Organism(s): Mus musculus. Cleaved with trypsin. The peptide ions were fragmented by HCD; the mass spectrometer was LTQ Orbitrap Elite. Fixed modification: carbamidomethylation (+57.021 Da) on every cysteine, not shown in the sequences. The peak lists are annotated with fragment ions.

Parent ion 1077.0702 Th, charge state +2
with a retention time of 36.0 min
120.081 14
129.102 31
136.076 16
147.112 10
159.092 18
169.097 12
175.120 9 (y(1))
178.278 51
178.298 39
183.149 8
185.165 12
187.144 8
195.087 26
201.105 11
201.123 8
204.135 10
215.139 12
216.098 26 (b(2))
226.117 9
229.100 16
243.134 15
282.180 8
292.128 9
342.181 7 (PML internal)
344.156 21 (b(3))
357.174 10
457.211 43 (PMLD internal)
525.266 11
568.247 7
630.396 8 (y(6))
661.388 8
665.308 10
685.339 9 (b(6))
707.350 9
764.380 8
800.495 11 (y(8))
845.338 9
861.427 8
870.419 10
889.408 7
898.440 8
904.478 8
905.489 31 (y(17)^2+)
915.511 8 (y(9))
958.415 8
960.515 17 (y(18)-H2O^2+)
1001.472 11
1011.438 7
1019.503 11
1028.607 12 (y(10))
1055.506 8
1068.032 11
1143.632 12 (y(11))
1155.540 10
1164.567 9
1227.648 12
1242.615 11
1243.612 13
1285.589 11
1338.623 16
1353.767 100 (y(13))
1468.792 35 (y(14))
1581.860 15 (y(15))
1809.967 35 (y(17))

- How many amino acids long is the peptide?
  Its length is 20 residues.

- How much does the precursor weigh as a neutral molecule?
  Computed: 2152.126 Da. Method: (m/z − 1.00728) × 2.

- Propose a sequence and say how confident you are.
  - SQQPMLDPIDLDAVSALLAR, 99%

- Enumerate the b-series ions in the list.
  b2, b3 and b6.